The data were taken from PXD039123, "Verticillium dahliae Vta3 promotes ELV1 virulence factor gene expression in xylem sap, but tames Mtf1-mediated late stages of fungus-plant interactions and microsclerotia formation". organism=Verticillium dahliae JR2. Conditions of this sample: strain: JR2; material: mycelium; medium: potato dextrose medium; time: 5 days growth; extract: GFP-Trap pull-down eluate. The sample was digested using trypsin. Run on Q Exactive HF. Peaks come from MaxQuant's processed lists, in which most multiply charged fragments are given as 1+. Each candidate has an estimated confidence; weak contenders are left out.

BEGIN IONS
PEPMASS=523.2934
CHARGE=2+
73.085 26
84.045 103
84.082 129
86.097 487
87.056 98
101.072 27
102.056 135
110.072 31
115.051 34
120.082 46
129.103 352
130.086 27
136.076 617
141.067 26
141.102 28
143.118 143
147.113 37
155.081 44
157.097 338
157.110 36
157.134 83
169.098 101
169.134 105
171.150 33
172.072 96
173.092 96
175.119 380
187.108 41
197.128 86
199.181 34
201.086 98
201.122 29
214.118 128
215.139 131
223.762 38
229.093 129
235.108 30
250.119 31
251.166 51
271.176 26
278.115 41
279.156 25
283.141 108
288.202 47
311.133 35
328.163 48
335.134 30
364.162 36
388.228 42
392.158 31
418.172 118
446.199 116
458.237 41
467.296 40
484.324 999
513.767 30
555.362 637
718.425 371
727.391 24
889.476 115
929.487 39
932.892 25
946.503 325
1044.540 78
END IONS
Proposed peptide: VGGNYAPVLR
Confidence in the match: very strong, 99%
Mods: none; Theoretical neutral mass: 1044.5716 Da; Cleavages seen: 8 of 9; Protein match: Branched-chain-amino-acid aminotransferase (BJF96_g6365, A0A444RRT8); Protein positions: 193-202; Species: Verticillium dahliae; Observed mass: 1044.572 Da; Order not shown by the fragments: P7-V8
Fragment ions:
- 86.097: Imm-L/I
- 87.056: Imm-N
- 115.051: internal-GG
- 129.103: a2
- 136.076: Imm-Y
- 141.102: internal-AP-CO
- 157.097: b2
- 157.110: y1-H2O
- 169.098: internal-AP
- 169.134: internal-PV-CO
- 172.072: internal-GN
- 175.119: y1
- 197.128: internal-PV
- 214.118: b3
- 229.093: internal-GGN
- 235.108: internal-YA
- 250.119: internal-NY-CO
- 271.176: y2-NH3
- 278.115: internal-NY
- 288.202: y2
- 311.133: b4-NH3
- 328.163: b4
- 335.134: internal-GNY
- 392.158: internal-GGNY
- 467.296: y4-NH3
- 484.324: y4
- 555.362: y5
- 718.425: y6
- 929.487: y9-NH3
- 946.503: y9